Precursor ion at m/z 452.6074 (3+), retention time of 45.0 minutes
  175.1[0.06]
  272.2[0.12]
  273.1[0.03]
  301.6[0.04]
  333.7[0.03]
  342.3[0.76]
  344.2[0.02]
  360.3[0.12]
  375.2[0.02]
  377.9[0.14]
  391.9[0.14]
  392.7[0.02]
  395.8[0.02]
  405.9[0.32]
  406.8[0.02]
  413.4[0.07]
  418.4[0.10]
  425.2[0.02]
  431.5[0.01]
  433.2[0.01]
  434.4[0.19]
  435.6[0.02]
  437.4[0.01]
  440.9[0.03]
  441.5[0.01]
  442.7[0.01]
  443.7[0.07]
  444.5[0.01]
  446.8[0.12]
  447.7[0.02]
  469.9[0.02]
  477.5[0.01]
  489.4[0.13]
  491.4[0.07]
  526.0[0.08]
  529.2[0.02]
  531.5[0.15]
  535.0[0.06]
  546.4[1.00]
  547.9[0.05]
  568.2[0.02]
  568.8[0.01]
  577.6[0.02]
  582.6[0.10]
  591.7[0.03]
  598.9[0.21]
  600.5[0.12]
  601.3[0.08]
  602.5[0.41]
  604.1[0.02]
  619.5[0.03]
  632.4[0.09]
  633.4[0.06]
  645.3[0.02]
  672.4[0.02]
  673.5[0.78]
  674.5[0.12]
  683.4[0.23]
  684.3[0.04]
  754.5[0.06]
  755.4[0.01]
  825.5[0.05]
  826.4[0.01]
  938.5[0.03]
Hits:
#1 [TMTpro]-LIAAHGNSLR 99%
Modifications: a TMTpro tag on the N-terminus | Chemical formula: C53[13C]7H103N17[15N]2O16 | Intensity explained: 76% | Bonds covered: 9 of 9 | Measured neutral mass: 1354.800 Da | Termini: one end was not made by the enzyme | Stretches of unproven order: none
Ion assignments:
  175.1[0.06] (y1)
  272.2[0.12] (?)
  273.1[0.03] (?)
  301.6[0.04] (?)
  333.7[0.03] (?)
  342.3[0.76] (y6 2+)
  344.2[0.02] (?)
  360.3[0.12] (?)
  375.2[0.02] (y3)
  377.9[0.14] (y7 2+)
  391.9[0.14] (?)
  392.7[0.02] (?)
  395.8[0.02] (?)
  405.9[0.32] (b5 2+)
  406.8[0.02] (?)
  413.4[0.07] (y8 2+)
  418.4[0.10] (b1)
  425.2[0.02] (?)
  431.5[0.01] (?)
  433.2[0.01] (?)
  434.4[0.19] (b6 2+)
  435.6[0.02] (?)
  437.4[0.01] (?)
  440.9[0.03] (?)
  441.5[0.01] (?)
  442.7[0.01] (?)
  443.7[0.07] (?)
  444.5[0.01] (?)
  446.8[0.12] (p-H2O 3+)
  447.7[0.02] (?)
  469.9[0.02] (y9 2+)
  477.5[0.01] (?)
  489.4[0.13] (y4)
  491.4[0.07] (b7 2+)
  526.0[0.08] (b8-H2O 2+)
  529.2[0.02] (?)
  531.5[0.15] (b2)
  535.0[0.06] (b8 2+)
  546.4[1.00] (y5)
  547.9[0.05] (?)
  568.2[0.02] (?)
  568.8[0.01] (?)
  577.6[0.02] (?)
  582.6[0.10] (b9-H2O 2+)
  591.7[0.03] (?)
  598.9[0.21] (?)
  600.5[0.12] (?)
  601.3[0.08] (?)
  602.5[0.41] (b3)
  604.1[0.02] (?)
  619.5[0.03] (?)
  632.4[0.09] (?)
  633.4[0.06] (?)
  645.3[0.02] (?)
  672.4[0.02] (?)
  673.5[0.78] (b4)
  674.5[0.12] (b4 isotope)
  683.4[0.23] (y6)
  684.3[0.04] (y6 isotope)
  754.5[0.06] (y7)
  755.4[0.01] (y7 isotope)
  825.5[0.05] (y8)
  826.4[0.01] (y8 isotope)
  938.5[0.03] (y9)

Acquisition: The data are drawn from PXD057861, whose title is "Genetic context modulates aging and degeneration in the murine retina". Source species: Mus musculus. Proteolysis: trypsin. Acquired on Orbitrap Eclipse with CID. Fragment m/z values are accurate only to about 0.5.